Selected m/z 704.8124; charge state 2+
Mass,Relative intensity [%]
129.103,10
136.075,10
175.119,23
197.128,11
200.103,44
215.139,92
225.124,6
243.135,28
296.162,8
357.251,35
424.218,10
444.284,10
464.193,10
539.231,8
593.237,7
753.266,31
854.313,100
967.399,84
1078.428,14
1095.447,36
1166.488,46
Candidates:
1) EIAQLTC[+57.0215]EC[+57.0215]ER (0.99)
Formula: C55H93N17O22S2; Monoisotopic mass: 1407.6123 Da; Precursor mass error: -1.4 ppm; Bond coverage: 8 of 10; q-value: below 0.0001; Protein match: Galactokinase (LOC101267552, A0A3Q7EEN4); Organism: Solanum lycopersicum; Precursor neutral mass: 1407.610 Da; Stretches of unproven order: E1-I2, C9-E10
Ion assignments: y1 (175.12) | y3 (464.19) | y4 (593.24) | y5 (753.27) | y6 (854.31) | y7 (967.40) | y8 (1095.45) | y9 (1166.49) | b2 (243.14) | y8-NH3 (1078.43) | y8-H2O^2 (539.23) | b2-H2O (225.12) | b3-H2O (296.16) | b4-H2O (424.22) | a2 (215.14) | internal AQ (200.10)

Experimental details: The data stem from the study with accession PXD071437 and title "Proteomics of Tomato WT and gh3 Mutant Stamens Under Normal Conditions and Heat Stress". Sample: Solanum lycopersicum. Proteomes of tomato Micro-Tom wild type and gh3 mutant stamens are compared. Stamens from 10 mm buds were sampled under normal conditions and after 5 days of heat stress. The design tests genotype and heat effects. The proteins had been digested by trypsin. Instrument: Q Exactive.